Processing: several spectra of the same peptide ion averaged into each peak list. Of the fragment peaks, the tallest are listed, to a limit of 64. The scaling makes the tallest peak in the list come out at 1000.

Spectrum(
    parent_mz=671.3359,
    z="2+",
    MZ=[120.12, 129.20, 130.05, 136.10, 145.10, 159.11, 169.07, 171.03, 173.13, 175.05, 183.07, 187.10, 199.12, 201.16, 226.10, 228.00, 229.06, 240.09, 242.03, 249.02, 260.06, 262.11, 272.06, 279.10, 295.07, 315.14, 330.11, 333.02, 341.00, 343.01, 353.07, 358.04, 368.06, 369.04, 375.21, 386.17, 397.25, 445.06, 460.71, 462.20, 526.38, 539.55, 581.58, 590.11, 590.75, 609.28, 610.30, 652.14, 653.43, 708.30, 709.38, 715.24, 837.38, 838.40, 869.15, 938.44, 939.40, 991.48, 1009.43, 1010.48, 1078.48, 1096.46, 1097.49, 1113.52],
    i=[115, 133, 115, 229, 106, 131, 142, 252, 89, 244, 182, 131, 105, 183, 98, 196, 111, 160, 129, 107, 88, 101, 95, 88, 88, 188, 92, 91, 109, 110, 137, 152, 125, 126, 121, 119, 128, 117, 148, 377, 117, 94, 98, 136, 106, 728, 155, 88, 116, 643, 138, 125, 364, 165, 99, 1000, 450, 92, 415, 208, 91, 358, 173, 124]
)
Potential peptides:
* GSTSATEVFSSLR, 0.99
PTMs: none | Monoisotopic mass: 1340.6572 Da | Matched intensity: 57% | Backbone bonds with an ion: 10 of 12 | Order not shown by the fragments: G1-S2, S11-L12
Identified fragments:
Imm-F: 120.12
b_2: 145.10
y_1: 175.05
b_3-H2O: 228.00
b_4-H2O: 315.14
b_4: 333.02
y_3: 375.21
b_5-H2O: 386.17
y_4: 462.20
y_5: 609.28
y_5 M+1: 610.30
y_6: 708.30
y_6 M+1: 709.38
b_8-H2O: 715.24
y_7: 837.38
y_7 M+1: 838.40
y_8: 938.44
y_8 M+1: 939.40
y_9-H2O: 991.48
y_9: 1009.43
y_9 M+1: 1010.48
y_10-H2O: 1078.48
y_10: 1096.46
y_10 M+1: 1097.49

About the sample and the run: The sample material stems from Zea mays. Fragmentation was done with HCD. Expect fragment mass errors of up to 0.5 m/z.